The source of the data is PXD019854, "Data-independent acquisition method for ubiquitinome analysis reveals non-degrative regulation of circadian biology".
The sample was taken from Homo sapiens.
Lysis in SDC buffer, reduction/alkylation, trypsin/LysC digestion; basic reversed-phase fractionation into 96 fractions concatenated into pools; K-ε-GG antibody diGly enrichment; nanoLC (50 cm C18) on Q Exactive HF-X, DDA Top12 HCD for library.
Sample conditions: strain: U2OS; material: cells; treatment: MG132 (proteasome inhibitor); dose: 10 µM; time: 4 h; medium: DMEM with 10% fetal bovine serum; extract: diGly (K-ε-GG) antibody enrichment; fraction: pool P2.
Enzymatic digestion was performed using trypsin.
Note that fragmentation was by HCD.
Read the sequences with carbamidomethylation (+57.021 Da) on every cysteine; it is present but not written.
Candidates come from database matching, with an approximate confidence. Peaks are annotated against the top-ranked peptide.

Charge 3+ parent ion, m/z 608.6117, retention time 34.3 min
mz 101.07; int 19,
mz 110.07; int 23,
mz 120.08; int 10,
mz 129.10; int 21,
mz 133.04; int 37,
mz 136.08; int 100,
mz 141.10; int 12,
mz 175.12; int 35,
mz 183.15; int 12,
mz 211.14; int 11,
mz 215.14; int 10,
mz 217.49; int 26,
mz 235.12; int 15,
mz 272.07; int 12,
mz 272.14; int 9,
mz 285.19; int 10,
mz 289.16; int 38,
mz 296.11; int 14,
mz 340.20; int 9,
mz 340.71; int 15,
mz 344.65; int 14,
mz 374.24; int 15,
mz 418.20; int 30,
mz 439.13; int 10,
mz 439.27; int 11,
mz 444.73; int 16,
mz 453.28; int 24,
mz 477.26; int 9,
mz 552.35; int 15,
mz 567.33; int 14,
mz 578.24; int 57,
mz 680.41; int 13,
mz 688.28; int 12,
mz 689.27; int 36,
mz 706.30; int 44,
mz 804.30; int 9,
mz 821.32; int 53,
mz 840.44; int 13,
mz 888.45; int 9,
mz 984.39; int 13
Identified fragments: 175.12 is y1, 289.16 is y2, 418.20 is y3, 578.24 is y4, 706.30 is y5, 821.32 is y6, 984.39 is y7, 211.14 is b2, 453.28 is b3, 552.35 is b4, 680.41 is b5, 340.71 is b5²⁺, 840.44 is b6, 272.14 is y2-NH3, 688.28 is y5-H2O, 689.27 is y5-NH3, 344.65 is y5-H2O²⁺, 804.30 is y6-NH3, 183.15 is a2, 340.20 is int. PK(gg), 439.13 is int. CYD, 439.27 is int. PK(gg)V, 567.33 is int. PK(gg)VQ, 101.07 is immonium Q, 133.04 is immonium C(cam), 136.08 is immonium Y
Suggested sequence: LPK(gg)VQCYDQCENR
P(correct): 0.99
Elemental formula: C74H118N24O26S2; Precursor error: +2.3 ppm; Intensity explained: 76%; Protein: Ectoderm-neural cortex protein 1 (ENC1, O14682); Position in protein: 459-471; Protein's organism: Homo sapiens; Observed mass: 1822.813 Da; Stretches of unproven order: L1-P2